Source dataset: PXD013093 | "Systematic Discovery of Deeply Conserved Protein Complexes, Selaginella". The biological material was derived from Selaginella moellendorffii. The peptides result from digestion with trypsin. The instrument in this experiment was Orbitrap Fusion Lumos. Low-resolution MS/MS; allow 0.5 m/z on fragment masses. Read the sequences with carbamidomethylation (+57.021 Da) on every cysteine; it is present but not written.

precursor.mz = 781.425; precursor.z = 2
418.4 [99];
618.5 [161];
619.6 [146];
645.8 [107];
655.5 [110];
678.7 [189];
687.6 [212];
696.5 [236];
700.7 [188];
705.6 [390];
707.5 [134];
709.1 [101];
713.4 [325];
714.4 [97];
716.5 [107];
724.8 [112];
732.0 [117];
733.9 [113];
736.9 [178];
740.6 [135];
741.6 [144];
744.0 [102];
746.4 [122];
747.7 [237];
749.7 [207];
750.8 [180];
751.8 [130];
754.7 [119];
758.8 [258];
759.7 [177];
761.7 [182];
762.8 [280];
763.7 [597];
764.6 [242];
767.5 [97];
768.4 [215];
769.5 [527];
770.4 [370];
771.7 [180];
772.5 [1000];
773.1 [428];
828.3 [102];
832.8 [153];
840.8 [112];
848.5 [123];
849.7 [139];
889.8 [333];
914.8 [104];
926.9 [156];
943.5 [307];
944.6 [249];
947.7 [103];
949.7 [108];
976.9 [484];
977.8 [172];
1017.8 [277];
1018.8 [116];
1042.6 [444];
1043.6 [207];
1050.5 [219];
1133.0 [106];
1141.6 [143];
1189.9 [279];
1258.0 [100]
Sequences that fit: {"IGTTGDQIASSLLASK": "99%"}
Modifications: none
Formula: C66H116N18O25
Monoisotopic mass: 1560.8359 Da
Share of listed intensity explained: 27%
Bonds covered: 8 of 15
Precursor neutral mass: 1560.835 Da
Stretches of unproven order: I1-T4, I8-A9, S11-L12, A14-K16
Identified fragments: 418.4 y4, 618.5 y6, 655.5 b7-H2O, 687.6 y7-H2O or y14-H2O++, 705.6 y7, 769.5 b8-NH3, 772.5 prec-H2O++, 889.8 y9, 1017.8 y10, 1018.8 y10 isotope, 1133.0 y11, 1189.9 y12, 1258.0 b13